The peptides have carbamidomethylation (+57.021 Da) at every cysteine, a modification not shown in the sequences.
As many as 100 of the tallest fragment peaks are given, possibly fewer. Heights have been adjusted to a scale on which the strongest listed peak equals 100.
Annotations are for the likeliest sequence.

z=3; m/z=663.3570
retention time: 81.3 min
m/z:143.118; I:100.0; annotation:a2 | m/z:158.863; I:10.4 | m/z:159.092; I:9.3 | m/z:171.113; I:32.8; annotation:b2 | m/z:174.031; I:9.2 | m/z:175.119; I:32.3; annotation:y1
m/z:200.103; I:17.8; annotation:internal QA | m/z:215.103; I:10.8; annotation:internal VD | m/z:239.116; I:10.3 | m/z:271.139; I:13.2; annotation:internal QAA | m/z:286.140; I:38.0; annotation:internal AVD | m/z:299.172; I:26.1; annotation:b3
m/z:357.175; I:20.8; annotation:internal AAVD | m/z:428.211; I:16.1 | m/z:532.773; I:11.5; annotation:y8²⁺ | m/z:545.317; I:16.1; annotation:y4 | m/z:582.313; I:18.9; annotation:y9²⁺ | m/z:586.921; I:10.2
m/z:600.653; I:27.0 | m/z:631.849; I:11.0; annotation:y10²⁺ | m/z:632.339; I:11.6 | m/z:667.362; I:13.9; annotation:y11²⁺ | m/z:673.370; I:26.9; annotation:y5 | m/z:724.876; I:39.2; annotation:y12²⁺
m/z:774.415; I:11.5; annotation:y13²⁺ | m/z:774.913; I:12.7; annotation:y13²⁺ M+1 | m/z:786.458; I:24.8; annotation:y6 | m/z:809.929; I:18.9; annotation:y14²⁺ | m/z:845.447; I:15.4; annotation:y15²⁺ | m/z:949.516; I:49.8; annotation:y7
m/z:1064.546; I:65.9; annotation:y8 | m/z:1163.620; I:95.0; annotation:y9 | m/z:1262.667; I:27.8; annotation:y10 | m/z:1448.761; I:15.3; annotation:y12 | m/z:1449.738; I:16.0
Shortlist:
1. GIQAAVDAVVDYLQQNKR	0.99
Modified residues: none
Elemental formula: C86H142N26O28
Theoretical neutral mass: 1987.0487 Da
Precursor mass error: +0.2 ppm
Share of listed intensity explained: 86%
Protein: Heat shock protein 60 (ASPBRDRAFT_47855, A0A1L9U6L5)
Position in protein: 151-168
Precursor neutral mass: 1987.049 Da
Residues the ladder does not order: G1-I2, Q15-K17

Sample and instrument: Sample source (organism): Aspergillus brasiliensis CBS 101740. Conditions of this sample: strain: CBS 101740; material: conidia; treatment: pulsed light; dose: 1.24 J/cm2. The proteins were cleaved with trypsin. Mass spectrometer used: Q Exactive HF.